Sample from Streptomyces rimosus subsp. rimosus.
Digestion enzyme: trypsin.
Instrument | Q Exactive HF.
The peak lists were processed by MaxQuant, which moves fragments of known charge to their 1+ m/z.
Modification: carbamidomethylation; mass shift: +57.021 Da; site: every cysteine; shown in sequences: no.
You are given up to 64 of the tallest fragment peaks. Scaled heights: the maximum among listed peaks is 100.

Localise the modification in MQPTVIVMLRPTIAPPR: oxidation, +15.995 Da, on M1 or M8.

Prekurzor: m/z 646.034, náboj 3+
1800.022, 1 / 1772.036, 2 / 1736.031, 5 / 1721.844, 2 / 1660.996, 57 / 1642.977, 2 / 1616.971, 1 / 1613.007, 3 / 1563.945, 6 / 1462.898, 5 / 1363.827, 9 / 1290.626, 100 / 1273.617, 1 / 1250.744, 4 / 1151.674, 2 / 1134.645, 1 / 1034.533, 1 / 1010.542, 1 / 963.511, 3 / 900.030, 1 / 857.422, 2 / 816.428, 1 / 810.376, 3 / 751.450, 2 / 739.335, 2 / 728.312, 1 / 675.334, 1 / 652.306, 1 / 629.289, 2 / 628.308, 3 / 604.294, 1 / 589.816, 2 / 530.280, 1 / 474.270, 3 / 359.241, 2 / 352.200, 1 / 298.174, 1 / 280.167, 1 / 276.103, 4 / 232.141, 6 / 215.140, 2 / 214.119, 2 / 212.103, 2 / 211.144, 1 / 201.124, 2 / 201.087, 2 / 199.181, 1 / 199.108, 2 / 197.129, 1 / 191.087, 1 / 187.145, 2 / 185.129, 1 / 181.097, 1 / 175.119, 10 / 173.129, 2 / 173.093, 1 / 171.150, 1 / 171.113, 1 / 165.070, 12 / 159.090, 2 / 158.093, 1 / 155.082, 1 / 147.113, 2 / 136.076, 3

Localization to M1 is in line with y_12 at 1363.827, y_14 at 1563.945 and y_15 at 1660.996; localization to M8 is not. Site = M1; peptide = M[Oxidation]QPTVIVMLRPTIAPPR.

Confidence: firm
Identified fragments:
- y_1-NH3, 158.093
- y_1, 175.119
- b_2-CH4SO, 212.103
- b_2, 276.103
- int PTV-H2O, 280.167
- int PTV, 298.174
- y_3-NH3, 352.200
- y_7, 751.450
- y_10-NH3, 1134.645
- y_10, 1151.674
- y_11, 1250.744
- y_12, 1363.827
- y_13, 1462.898
- y_14, 1563.945
- y_15-H2O, 1642.977
- y_15, 1660.996
- y_16-NH3, 1772.036